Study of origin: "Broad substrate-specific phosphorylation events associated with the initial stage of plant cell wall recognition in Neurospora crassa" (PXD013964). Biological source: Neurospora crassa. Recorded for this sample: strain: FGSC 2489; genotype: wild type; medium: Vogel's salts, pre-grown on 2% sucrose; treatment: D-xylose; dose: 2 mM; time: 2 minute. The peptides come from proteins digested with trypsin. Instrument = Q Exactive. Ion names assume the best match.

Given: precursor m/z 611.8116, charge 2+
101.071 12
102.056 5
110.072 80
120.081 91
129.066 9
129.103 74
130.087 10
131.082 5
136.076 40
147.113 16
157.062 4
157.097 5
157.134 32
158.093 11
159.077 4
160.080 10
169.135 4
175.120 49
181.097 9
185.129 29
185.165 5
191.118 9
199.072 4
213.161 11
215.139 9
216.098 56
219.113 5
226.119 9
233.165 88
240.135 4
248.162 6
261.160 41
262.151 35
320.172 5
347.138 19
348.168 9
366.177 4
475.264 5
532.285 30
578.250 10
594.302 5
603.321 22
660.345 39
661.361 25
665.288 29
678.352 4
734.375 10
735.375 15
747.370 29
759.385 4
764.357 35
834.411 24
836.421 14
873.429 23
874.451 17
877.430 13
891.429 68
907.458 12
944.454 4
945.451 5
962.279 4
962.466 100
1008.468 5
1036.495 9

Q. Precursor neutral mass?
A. M = (m/z − 1.00728) × 2 = 1221.609 Da.

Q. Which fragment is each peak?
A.
m/z 175.120: y1
m/z 475.264: y5
m/z 532.285: y6
m/z 603.321: y7
m/z 660.345: y8
m/z 747.370: y9
m/z 834.411: y10
m/z 891.429: y11
m/z 962.466: y12
m/z 261.160: b2
m/z 158.093: y1-NH3
m/z 873.429: y11-H2O
m/z 944.454: y12-H2O
m/z 945.451: y12-NH3
m/z 233.165: a2
m/z 101.071: int AG-CO
m/z 129.066: int AG
m/z 191.118: int FA-CO
m/z 216.098: int AGS
m/z 219.113: int FA
m/z 120.081: F immonium

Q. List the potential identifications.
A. LFAGSSGAGGGSVR - 0.99

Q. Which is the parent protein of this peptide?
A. V-SNARE (NCU00242, Q7RZW9), residues 288 to 301.